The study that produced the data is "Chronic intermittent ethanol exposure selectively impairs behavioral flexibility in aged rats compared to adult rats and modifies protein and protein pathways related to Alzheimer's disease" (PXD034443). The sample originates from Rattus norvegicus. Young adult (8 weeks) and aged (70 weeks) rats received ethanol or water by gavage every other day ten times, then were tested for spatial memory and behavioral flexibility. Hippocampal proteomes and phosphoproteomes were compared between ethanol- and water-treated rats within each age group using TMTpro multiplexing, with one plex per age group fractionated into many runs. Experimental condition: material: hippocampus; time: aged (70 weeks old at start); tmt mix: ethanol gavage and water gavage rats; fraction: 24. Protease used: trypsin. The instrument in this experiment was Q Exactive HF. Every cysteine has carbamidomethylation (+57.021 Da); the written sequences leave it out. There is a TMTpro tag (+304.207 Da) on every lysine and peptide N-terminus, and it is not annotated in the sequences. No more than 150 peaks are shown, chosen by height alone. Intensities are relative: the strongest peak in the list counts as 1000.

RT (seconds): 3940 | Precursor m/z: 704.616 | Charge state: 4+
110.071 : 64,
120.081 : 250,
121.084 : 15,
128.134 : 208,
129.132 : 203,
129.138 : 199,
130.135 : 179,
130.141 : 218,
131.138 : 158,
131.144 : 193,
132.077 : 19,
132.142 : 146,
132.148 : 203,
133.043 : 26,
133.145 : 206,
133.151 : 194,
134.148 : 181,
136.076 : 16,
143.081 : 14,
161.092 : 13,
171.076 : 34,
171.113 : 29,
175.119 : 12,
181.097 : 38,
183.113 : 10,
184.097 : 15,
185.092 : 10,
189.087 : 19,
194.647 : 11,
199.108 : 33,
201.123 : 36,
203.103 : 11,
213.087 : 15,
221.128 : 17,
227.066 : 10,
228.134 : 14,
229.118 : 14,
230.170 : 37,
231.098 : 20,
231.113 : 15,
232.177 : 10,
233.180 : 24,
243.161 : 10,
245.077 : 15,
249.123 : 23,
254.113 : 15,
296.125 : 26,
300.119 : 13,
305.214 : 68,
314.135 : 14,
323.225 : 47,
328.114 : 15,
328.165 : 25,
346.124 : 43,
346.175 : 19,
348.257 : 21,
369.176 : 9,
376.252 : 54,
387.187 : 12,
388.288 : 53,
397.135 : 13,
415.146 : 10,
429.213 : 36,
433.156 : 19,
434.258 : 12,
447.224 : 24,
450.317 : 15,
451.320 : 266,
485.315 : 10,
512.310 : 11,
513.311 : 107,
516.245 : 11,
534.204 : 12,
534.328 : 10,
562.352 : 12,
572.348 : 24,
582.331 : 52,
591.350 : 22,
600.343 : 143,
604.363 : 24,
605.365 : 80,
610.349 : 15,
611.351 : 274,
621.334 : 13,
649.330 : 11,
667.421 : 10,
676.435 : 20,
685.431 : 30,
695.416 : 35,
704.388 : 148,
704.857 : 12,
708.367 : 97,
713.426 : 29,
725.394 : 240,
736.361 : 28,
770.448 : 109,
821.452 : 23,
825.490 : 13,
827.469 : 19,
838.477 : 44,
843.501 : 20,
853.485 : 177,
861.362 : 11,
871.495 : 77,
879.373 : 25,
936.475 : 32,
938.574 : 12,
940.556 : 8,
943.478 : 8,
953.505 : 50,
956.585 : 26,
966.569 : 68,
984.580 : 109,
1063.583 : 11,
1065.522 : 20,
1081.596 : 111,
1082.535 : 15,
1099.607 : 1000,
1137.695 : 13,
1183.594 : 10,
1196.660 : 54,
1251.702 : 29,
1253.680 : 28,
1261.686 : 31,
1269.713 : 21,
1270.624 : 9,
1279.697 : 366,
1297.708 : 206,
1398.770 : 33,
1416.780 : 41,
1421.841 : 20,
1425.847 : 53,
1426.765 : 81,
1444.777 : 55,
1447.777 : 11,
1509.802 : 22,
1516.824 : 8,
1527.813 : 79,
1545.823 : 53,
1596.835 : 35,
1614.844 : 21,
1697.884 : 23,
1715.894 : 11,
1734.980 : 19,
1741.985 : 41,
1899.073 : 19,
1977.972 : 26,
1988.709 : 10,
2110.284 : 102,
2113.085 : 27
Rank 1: AHSLGTLDPTFTSTEDLNCK (high, 99%)
Molecular formula: C109[13C]14H197N27[15N]4O41S
Theoretical neutral mass: 2814.4355 Da
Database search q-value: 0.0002
Protein: Signal-induced proliferation-associated 1 like 3 (Sipa1l3, F1LYG2)
Precursor neutral mass: 2814.435 Da
Order taken from the database: T14-E15
Marked peaks: 110.071 immonium H, 120.081 immonium F, 121.084 immonium F M+1, 128.134 reporter, 129.132 reporter, 129.138 reporter, 130.135 reporter, 130.141 reporter, 131.138 reporter, 131.144 reporter, 132.142 reporter, 132.148 reporter, 133.043 immonium C(cam), 133.145 reporter, 133.151 reporter, 134.148 reporter, 161.092 internal TS-CO, 171.076 internal TS-H2O, 171.113 internal LG, 181.097 internal PT-H2O, 183.113 internal SL-H2O, 185.092 internal DP-CO, 189.087 internal TS, 199.108 internal PT, 201.123 internal SL, 203.103 internal TE-CO, 213.087 internal DP, 221.128 internal TF-CO, 227.066 internal ED-H2O, 228.134 internal LN, 229.118 internal LD, 231.098 internal TE, 231.113 internal TF-H2O, 245.077 internal ED, 249.123 internal TF, 296.125 internal DPT-H2O, 305.214 intact tag, 314.135 internal DPT, 328.114 internal TED-H2O, 328.165 internal PTF-H2O, 346.124 internal TED, 346.175 internal PTF, 348.257 a1, 376.252 b1, 387.187 internal GTLD, 433.156 internal STED, 447.224 internal PTFT, 451.320 y1, 485.315 a2, 513.311 b2, 572.348 a3, 582.331 b3-H2O, 600.343 b3, 611.351 y2, 685.431 a4, 695.416 b4-H2O, 708.367 y3-NH3, 713.426 b4, 725.394 y3, 770.448 b5, 821.452 y4-NH3, 838.477 y4, 843.501 a6, 853.485 b6-H2O, 871.495 b6, 936.475 y5-NH3, 953.505 y5, 956.585 a7, 966.569 b7-H2O, 984.580 b7, 1065.522 y6-NH3, 1081.596 b8-H2O, 1099.607 b8, 1183.594 y7, 1196.660 b9, 1269.713 a10, 1270.624 y8, 1279.697 b10-H2O, 1297.708 b10, 1416.780 a11, 1426.765 b11-H2O, 1444.777 b11, 1527.813 b12-H2O, 1545.823 b12, 1614.844 b13-H2O, 1715.894 b14-H2O, 1977.972 b16